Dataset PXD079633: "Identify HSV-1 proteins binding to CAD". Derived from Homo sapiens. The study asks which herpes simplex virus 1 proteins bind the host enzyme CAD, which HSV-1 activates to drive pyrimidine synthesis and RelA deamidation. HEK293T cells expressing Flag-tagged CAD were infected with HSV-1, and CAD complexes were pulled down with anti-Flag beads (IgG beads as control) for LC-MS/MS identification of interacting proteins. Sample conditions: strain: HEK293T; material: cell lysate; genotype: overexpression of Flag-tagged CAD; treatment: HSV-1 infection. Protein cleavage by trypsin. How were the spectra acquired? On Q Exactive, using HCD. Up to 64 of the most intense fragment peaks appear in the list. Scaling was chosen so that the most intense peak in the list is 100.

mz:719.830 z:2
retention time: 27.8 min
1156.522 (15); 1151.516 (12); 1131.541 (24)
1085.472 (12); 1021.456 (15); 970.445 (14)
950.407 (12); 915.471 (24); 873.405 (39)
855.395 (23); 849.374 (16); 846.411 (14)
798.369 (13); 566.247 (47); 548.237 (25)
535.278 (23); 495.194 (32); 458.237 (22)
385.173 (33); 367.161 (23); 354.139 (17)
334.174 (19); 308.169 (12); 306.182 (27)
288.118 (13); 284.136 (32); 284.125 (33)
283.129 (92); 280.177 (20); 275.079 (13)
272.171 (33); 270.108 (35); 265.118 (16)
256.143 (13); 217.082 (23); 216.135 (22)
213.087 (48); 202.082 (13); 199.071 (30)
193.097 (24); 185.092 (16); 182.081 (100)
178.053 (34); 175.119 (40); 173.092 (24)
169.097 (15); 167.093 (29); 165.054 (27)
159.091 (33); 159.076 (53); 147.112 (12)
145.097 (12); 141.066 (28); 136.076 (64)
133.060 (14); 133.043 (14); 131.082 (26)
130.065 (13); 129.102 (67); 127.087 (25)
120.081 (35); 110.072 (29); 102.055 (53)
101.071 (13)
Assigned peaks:
- 182.081: y1
- 283.129: y2
- 566.247: y5
- 849.374: y7
- 1151.516: y10
- 159.076: b2
- 288.118: b3
- 873.405: b8
- 970.445: b9
- 1085.472: b10
- 1156.522: b11
- 265.118: y2-H2O
- 548.237: y5-H2O
- 141.066: b2-H2O
- 270.108: b3-H2O
- 855.395: b8-H2O
- 131.082: a2
- 284.125: int PDA
- 385.173: int PDAT
- 102.055: imm. E
- 136.076: imm. Y
- 159.091: imm. W
Putative IDs: {"ASESSKPWPDATY": "99%"}
Modifications: none
Bond coverage: 8 of 12
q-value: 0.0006
From protein: Thyroid hormone receptor-associated protein 3 (THRAP3, Q9Y2W1)
Position in protein: 216-228
Measured neutral mass: 1437.645 Da
Stretches of unproven order: A1-S2, S4-K6, P7-W8